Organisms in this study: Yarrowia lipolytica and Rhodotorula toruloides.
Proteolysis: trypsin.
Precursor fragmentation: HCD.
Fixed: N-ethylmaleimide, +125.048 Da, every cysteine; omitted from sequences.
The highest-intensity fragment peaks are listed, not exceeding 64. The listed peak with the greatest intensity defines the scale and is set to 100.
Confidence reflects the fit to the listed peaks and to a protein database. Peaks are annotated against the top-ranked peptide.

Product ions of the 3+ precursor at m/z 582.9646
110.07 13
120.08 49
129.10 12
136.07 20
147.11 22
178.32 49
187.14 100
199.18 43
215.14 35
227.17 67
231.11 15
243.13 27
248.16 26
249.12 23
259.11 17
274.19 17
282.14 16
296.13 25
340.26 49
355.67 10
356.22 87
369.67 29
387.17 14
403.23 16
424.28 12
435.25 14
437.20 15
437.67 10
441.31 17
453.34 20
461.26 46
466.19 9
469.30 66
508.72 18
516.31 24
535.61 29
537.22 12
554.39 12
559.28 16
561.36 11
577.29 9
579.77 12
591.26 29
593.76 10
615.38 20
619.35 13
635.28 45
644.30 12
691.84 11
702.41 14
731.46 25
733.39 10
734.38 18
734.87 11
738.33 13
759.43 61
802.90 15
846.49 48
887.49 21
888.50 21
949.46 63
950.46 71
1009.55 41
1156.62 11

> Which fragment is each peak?
Imm-H at 110.07 | Imm-F at 120.08 | y1-H2O at 129.10 | Imm-Y at 136.07 | y1 at 147.11 | y2 at 248.16 | b6 2+ at 296.13 | b7 2+ at 369.67 | b9 2+ at 508.72 | y14 3+ at 535.61 | b10 2+ at 537.22 | y15 3+ at 559.28 | y5 at 561.36 | prec-NH3 3+ at 577.29 | b6 at 591.26 | b11 2+ at 593.76 | b12-H2O 2+ at 635.28 | y7 at 731.46 | y13 2+ at 734.38 | b7 at 738.33 | y14 2+ at 802.90 | y8 at 846.49 | y9 at 1009.55 | y10 at 1156.62

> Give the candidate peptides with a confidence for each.
AAHSSHFYDGLTLVTK, probability 0.99